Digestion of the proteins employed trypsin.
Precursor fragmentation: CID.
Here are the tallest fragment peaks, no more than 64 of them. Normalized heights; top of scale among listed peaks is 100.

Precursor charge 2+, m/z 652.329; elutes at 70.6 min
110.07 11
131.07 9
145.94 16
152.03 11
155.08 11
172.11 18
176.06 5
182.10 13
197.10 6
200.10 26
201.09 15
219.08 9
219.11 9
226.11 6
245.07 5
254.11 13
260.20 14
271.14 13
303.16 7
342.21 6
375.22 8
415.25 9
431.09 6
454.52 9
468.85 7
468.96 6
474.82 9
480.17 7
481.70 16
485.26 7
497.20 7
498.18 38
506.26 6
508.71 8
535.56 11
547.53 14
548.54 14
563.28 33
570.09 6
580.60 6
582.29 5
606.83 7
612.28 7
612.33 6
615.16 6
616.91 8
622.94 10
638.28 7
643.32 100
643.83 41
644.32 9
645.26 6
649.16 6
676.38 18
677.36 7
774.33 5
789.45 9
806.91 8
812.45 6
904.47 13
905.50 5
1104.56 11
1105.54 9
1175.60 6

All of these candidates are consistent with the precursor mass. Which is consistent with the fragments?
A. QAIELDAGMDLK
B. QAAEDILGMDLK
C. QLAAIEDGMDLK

Pick B, QAAEDILGMDLK. Tally of matched b and y ions: 7 for A, 11 for B and 5 for C.

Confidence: 99%
Interpreted peaks:
172.11	a2
200.10	b2
201.09	AE internal
254.11	b3-NH3
260.20	y2
271.14	b3
375.22	y3
497.20	b5-H2O
498.18	b5-NH3
506.26	y4
563.28	y5
643.32	precursor-H2O^2+
643.83	precursor-NH3^2+
676.38	y6
789.45	y7
904.47	y8
1104.56	y10
1175.60	y11